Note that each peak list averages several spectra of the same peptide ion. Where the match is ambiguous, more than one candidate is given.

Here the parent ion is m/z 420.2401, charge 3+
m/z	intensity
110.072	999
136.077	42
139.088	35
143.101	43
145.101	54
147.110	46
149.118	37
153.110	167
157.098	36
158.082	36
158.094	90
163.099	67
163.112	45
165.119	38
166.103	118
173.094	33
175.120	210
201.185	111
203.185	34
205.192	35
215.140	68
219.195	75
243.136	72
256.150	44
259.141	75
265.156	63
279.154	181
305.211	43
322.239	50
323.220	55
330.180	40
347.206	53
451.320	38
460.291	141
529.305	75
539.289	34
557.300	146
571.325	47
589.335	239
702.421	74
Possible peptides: {"(+304.21)-DHIELATR": 0.99}
Mods: an iTRAQ 8-plex tag on the N-terminus | Bonds covered: 5 of 7 | Stretches of unproven order: D1-H2, A6-T7
Ions assigned: imm(H) (110.072), internal AT-CO (145.101), y1-NH3 (158.094), internal AT (173.094), y1 (175.120), internal IE-CO (215.140), internal IE (243.136), y2-NH3 (259.141), b2²⁺ (279.154), tag ion (305.211), y3-NH3 (330.180), y3 (347.206), y4 (460.291), a2 (529.305), b2-H2O (539.289), b2 (557.300), y5-H2O (571.325), y5 (589.335), y6 (702.421)

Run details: Sample species: Escherichia coli. Fragment ions were generated by HCD.